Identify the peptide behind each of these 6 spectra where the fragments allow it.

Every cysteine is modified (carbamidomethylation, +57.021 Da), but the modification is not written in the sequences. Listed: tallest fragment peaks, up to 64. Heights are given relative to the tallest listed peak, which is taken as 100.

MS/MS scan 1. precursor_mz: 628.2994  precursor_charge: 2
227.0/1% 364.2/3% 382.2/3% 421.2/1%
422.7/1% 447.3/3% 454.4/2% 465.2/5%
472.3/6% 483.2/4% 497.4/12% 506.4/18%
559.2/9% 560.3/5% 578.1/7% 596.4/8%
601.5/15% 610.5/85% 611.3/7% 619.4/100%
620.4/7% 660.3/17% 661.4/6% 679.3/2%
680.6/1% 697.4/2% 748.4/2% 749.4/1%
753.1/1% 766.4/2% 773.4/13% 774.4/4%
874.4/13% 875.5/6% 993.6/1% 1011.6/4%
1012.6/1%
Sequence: [Acetyl]-SDHTLTSPGGGGK, 0.80; alternatively other, 0.20
Precursor neutral mass: 1254.584 Da
Fragment ions:
227.0  b2-H2O
364.2  b3-H2O
382.2  b3
465.2  b4-H2O
472.3  y6
483.2  b4
497.4  y11-H2O++
506.4  y11++
559.2  y7
596.4  b5
619.4  precursor-H2O++
660.3  y8
661.4  y8 isotope
679.3  b6-H2O
697.4  b6
773.4  y9
774.4  y9 isotope
874.4  y10
875.5  y10 isotope
1011.6  y11
1012.6  y11 isotope

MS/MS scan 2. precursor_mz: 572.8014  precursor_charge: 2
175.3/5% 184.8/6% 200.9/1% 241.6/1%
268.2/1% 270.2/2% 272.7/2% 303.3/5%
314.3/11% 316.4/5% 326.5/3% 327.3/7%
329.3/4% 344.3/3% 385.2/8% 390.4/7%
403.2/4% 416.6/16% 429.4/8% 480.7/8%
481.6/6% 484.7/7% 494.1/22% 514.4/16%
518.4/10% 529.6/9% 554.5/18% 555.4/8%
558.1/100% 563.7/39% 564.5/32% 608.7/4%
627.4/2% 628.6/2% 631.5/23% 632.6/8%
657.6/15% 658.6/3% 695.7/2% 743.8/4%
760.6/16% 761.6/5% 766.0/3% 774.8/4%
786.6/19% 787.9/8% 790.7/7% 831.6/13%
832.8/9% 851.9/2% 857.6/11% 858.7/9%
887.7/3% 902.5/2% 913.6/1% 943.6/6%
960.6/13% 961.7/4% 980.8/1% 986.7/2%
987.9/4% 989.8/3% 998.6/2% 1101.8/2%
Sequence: [Delta:H(2)C(2)]-SAEAELQSKR, 0.80; alternatively other, 0.20
Precursor neutral mass: 1143.588 Da
Fragment ions:
175.3  y1
303.3  y2
314.3  b3
316.4  y5++
385.2  b4
390.4  y3
416.6  y7++
514.4  b5
518.4  y4
563.7  precursor-H2O++
627.4  b6
631.5  y5
632.6  y5 isotope
760.6  y6
761.6  y6 isotope
831.6  y7
943.6  y8-NH3
960.6  y8
961.7  y8 isotope

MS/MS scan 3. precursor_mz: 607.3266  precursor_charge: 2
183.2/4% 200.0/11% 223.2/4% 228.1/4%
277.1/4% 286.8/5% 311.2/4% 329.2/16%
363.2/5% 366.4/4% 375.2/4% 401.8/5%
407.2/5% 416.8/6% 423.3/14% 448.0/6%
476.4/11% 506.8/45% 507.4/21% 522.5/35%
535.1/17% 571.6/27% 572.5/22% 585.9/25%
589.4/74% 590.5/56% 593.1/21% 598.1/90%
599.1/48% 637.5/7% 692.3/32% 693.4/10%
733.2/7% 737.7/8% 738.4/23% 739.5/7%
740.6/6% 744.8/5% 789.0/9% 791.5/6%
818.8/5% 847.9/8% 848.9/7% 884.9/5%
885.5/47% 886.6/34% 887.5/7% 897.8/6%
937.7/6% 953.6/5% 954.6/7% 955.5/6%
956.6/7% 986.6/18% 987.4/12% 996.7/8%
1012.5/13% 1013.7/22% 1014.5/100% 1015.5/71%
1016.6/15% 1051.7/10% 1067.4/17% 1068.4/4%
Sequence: AKEFTN[Deamidated]VYIK, 0.99
Mods: deamidation on N6 | Bonds covered: 6 of 9 | Precursor neutral mass: 1212.639 Da | Order taken from the database: A1-K2, T5-N6, I9-K10
Fragment ions:
183.2  b2-NH3
200.0  b2
311.2  b3-H2O
329.2  b3
423.3  y3
476.4  b4
522.5  y4
598.1  precursor-H2O++
692.3  b6
693.4  b6 isotope
738.4  y6
739.5  y6 isotope
791.5  b7
885.5  y7
886.6  y7 isotope
954.6  b8
955.5  b8 isotope
1014.5  y8
1015.5  y8 isotope

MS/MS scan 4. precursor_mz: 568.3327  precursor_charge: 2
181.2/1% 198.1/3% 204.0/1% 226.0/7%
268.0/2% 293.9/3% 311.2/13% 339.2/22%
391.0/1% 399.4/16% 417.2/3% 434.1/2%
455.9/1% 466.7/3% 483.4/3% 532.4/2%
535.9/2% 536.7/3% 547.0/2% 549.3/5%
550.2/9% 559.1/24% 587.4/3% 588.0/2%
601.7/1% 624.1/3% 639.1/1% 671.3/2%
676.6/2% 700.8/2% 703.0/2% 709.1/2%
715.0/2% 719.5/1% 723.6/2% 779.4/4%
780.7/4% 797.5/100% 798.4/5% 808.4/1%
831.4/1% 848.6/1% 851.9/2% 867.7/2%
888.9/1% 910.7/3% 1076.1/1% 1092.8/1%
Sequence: [Delta:H(2)C(2)]-QAIPIGLQNR, 0.90
Mods: an acetaldehyde adduct on the N-terminus | Bonds covered: 4 of 9 | Organism: Homo sapiens | Precursor neutral mass: 1134.651 Da | Order taken from the database: Q1-A2, P4-I5, G6-L7, Q8-R10
Fragment ions:
198.1  a2
226.0  b2
311.2  a3
339.2  b3
399.4  y7++ or y3-H2O
417.2  y3
549.3  b5
559.1  precursor-H2O++
587.4  y5
779.4  y7-H2O
797.5  y7
798.4  y7 isotope
910.7  y8

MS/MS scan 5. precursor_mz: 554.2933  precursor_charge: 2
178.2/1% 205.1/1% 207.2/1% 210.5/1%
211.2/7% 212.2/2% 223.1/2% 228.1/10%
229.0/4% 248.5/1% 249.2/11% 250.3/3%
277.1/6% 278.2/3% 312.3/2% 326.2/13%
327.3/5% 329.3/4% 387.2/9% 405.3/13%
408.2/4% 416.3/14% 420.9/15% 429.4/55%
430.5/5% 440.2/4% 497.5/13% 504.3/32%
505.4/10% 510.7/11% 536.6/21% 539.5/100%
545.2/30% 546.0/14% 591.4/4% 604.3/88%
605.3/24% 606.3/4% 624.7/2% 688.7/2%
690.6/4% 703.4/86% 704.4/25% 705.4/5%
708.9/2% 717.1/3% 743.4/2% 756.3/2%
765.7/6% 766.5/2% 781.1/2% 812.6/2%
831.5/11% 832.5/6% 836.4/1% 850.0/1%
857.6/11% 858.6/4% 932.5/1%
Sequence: [Delta:H(2)C(2)]-SYKVSTSGPR, 0.70; alternatively other, 0.30
Precursor neutral mass: 1106.572 Da
Fragment ions:
249.2  a2
277.1  b2
329.3  y3
387.2  b3-H2O
405.3  b3
416.3  y4
504.3  b4
505.4  b4 isotope
545.2  precursor-H2O++
591.4  b5
604.3  y6
605.3  y6 isotope
703.4  y7
704.4  y7 isotope
831.5  y8
832.5  y8 isotope

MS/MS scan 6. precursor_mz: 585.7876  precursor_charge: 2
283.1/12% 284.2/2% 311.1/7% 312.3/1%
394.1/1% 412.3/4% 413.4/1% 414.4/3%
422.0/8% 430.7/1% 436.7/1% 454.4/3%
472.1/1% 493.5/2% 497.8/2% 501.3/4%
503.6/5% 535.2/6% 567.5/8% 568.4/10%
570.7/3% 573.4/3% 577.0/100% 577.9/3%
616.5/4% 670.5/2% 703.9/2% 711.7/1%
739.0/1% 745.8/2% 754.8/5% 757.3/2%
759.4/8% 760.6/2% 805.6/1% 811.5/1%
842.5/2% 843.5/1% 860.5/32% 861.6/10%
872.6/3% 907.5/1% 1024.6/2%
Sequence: FYTE[Methyl]DSPGLK, 0.90
Mods: methylation on E4 | Bonds covered: 5 of 9 | Organism: Homo sapiens | Precursor neutral mass: 1169.561 Da | Order taken from the database: F1-Y2, P7-K10
Fragment ions:
283.1  a2
311.1  b2
412.3  b3
414.4  y4
422.0  y8-H2O++
501.3  y5
577.0  precursor-H2O++
616.5  y6
759.4  y7
760.6  y7 isotope
860.5  y8
861.6  y8 isotope

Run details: The sample derives from Homo sapiens. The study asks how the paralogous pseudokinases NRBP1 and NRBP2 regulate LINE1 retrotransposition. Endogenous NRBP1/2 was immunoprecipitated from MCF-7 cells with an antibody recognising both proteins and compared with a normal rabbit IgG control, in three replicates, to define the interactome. Digestion enzyme: trypsin. MS2 resolution: low (0.5 m/z tolerance).